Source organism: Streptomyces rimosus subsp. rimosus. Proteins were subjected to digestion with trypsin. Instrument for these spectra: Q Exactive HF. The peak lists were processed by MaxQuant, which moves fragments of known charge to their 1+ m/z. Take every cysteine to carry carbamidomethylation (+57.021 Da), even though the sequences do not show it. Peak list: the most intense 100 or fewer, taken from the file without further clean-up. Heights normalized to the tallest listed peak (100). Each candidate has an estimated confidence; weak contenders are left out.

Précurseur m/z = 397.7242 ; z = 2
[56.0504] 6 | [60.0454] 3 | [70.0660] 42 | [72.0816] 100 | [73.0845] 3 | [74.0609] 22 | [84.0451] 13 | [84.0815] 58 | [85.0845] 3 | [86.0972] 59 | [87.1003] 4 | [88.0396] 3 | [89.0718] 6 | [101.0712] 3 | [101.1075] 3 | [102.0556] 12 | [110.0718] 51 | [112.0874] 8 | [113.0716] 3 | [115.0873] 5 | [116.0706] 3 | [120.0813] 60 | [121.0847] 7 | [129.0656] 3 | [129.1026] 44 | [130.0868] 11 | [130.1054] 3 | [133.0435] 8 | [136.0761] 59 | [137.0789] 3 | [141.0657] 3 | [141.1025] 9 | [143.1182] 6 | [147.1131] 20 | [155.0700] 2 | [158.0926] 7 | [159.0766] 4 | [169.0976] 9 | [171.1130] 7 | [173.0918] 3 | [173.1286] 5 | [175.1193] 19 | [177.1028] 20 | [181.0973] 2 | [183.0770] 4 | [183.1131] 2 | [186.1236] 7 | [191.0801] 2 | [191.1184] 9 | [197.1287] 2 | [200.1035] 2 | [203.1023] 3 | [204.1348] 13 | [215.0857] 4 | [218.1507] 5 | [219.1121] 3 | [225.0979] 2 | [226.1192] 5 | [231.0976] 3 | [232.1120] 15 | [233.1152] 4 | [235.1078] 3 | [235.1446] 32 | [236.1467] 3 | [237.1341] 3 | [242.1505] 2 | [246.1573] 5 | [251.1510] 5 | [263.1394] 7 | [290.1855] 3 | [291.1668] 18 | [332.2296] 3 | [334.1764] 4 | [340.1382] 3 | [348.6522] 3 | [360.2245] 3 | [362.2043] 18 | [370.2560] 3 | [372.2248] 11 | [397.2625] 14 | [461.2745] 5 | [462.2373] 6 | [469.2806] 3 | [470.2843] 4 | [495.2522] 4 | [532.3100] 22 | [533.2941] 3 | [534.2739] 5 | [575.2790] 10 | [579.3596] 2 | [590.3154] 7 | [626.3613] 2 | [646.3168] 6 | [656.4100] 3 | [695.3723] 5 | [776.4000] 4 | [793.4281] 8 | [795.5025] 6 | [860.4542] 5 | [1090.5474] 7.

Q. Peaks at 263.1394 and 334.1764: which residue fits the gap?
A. Measured gap 71.0370 versus residue mass 71.0371: a match to alanine (A).

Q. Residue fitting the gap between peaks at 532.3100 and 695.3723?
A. Here the gap is 163.0623, a match for tyrosine (Y) with its residue mass of 163.0633.

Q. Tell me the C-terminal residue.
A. Lysine, symbol K.

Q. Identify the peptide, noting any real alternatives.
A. VYAVASGK 99%

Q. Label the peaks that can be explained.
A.
60.0454  S immonium
72.0816  V immonium
73.0845  V immonium M+1
84.0815  K-NH3 immonium
85.0845  K-NH3 immonium M+1
101.1075  K immonium
129.1026  y1-H2O
130.0868  y1-NH3
130.1054  y1-H2O M+1
136.0761  Y immonium
137.0789  Y immonium M+1
147.1131  y1
173.0918  y4-NH3++
186.1236  y2-H2O
204.1348  y2
235.1446  a2
236.1467  a2 M+1
242.1505  int AVA
263.1394  b2
291.1668  y3
334.1764  b3
362.2043  y4
461.2745  y5
532.3100  y6
695.3723  y7